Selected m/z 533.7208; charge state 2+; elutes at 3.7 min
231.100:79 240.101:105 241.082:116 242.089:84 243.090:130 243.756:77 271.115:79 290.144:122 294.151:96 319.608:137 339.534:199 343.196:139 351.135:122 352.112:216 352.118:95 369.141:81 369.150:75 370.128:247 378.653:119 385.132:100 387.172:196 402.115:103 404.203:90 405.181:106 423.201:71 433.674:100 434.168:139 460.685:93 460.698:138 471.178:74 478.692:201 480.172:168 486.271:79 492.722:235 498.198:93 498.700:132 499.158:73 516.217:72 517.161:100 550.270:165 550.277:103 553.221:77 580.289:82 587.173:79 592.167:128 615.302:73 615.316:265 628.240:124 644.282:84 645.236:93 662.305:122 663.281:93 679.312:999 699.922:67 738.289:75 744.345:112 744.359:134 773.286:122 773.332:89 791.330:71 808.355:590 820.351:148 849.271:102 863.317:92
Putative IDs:
1. EEEEQQM[Oxidation]K [0.99]
Mods: oxidation on M7
Chemical formula: C41H67N11O20S
Calculated monoisotopic mass: 1065.4285 Da
Explained intensity: 38%
Cleavages seen: 5 of 7
Taxon: Mus musculus
Stretches of unproven order: M7-K8
Fragment matches:
a2	231.100
b2-H2O	241.082
y2	294.151
b3-H2O	370.128
y3-NH3	405.181
y7-NH3^2	460.685
y4-CH4SO	486.271
b4-H2O	499.158
y4	550.270
y5-CH4SO	615.316
b5	645.236
y5	679.312
y6-CH4SO	744.359
b6	773.286
y6-NH3	791.330
y6	808.355

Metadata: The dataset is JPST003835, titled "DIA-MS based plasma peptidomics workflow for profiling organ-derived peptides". In terms of species, the sample is from Mus musculus. The sample: material: liver; extract: endogenous peptide extract. No protease was used to prepare these peptides. Instrument for these spectra: timsTOF HT.